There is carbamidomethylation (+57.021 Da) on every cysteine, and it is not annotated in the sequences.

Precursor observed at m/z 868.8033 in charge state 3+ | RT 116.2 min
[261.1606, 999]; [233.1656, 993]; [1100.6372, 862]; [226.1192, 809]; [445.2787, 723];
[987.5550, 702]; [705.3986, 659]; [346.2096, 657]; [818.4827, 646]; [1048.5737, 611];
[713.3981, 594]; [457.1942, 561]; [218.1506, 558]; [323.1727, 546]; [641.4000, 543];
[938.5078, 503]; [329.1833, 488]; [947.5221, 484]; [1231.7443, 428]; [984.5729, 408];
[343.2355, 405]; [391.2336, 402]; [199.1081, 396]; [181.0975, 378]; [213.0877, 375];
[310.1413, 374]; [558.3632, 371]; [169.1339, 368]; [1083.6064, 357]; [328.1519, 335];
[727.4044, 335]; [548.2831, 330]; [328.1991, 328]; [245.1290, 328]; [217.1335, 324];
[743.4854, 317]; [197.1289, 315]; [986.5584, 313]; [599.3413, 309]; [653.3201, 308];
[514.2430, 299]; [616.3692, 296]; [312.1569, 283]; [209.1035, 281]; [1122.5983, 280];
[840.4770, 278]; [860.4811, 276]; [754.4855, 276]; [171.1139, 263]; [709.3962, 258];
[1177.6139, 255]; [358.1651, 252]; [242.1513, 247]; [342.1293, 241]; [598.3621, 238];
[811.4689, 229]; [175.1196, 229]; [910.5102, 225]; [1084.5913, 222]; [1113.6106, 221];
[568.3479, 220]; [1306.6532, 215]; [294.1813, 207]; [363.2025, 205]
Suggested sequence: LFLQKIN(+0.98)ELPTEETEIM(+15.99)IVQAK
Certainty: 0.90
Modified residues: deamidation on N7 and oxidation on M17 | Bonds covered: 14 of 21 | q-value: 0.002 | Taxon: Homo sapiens
Matched peaks: 261.16 (b2) | 233.17 (a2) | 1100.64 (b9) | 445.28 (y4) | 987.56 (b8) | 705.40 (y6) | 346.21 (y3) | 818.48 (y7) | 1048.57 (y9) | 457.19 (int(PTEE)) | 218.15 (y2) | 641.40 (y6-CH4SO) | 329.18 (y3-NH3) | 947.52 (y8) | 984.57 (y9-CH4SO) | 310.14 (int(PTE-H2O)) | 558.36 (y5) | 1083.61 (b9-NH3) | 328.15 (int(PTE)) | 328.20 (y3-H2O) | 743.49 (b6) | 754.49 (y7-CH4SO) | 1177.61 (y10) | 358.17 (int(IN(+0.98)E)) | 1306.65 (y11)

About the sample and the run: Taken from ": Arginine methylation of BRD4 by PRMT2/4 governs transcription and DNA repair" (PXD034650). The origin of the sample is Homo sapiens. The sample: strain: HEK293T; material: Myc-BRD4 immunoprecipitate gel band; genotype: overexpression of Myc-BRD4. Protease: trypsin. Note that the data were acquired on Orbitrap Fusion Lumos with HCD fragmentation.